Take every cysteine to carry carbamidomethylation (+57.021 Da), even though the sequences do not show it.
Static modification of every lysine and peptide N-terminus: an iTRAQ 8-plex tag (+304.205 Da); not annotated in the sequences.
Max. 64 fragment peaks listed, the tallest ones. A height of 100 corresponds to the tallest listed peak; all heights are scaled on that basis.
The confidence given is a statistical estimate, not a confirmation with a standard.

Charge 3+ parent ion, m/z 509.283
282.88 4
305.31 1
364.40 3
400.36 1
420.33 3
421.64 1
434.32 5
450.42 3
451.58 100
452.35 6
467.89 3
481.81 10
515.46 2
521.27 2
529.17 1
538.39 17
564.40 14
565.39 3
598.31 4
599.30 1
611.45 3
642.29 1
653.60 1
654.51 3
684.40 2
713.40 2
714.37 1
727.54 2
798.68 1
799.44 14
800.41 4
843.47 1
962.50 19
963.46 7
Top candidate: ESYDYLK 99%
Mods: only the fixed ones
Chemical formula: C56[13C]14H108N14[15N]2O21
Matched intensity: 75%
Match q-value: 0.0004
From protein: Vacuolar protein sorting-associated protein 29 (Vps29, B2RZ78)
Neutral mass: 1524.827 Da
Order not fixed by the main ion series: S2-Y3
Peaks accounted for: 451.58 y1 +K, 564.40 y2 +L, 282.88 y2^2, 364.40 y3^2 +Y, 434.32 b1 +E, 684.40 b3 +SY, 799.44 b4 +D, 962.50 b5 +Y, 481.81 b5^2, 565.39 y2 13C, 800.41 b4 13C, 963.46 b5 13C

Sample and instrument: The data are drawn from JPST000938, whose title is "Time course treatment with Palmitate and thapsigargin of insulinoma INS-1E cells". Species sampled: Rattus rattus. Experimental condition: material: INS-1E insulinoma cells; strain: INS-1E. enzyme=trypsin. Instrument used: LTQ Orbitrap Velos. Fragmentation used: CID. Fragments were measured at unit resolution, so match them within 0.5 m/z.